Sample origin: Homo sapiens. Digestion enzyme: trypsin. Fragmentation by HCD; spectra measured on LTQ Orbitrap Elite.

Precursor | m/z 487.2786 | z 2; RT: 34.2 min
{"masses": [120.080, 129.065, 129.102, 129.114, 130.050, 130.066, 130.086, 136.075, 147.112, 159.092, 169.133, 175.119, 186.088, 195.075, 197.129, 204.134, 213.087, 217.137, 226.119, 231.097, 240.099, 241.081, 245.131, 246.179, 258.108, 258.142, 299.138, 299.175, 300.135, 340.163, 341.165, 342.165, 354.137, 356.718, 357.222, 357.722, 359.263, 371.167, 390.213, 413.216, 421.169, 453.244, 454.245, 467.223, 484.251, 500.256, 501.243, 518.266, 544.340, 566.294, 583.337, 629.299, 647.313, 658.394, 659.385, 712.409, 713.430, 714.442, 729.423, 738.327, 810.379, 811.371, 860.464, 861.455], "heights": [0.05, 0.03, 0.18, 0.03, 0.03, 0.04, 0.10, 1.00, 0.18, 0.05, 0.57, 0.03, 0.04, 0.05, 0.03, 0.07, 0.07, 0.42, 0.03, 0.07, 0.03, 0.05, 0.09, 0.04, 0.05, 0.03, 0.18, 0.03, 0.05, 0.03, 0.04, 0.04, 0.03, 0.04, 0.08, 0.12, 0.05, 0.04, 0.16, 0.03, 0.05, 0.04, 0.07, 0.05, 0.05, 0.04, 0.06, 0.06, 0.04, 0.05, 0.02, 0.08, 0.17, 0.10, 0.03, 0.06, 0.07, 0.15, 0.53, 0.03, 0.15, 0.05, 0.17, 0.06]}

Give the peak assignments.
147.112 y1
246.179 y2
359.263 y3
544.340 y5
658.394 y6
729.423 y7
860.464 y8
245.131 b2
129.102 y1-H2O
130.086 y1-NH3
217.137 a2
371.167 internal-ANGQ
413.216 internal-NGQL

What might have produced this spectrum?
LMANGQLVK (99%)

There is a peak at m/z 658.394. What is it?
The signal at m/z 658.394 corresponds to y6, namely the last 6 residues (NGQLVK), charge 1+.

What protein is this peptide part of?
Rab GDP dissociation inhibitor alpha (GDI1, P31150), residues 81 to 89 (not unique: other genes encoding it, 1).

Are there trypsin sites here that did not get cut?
Zero.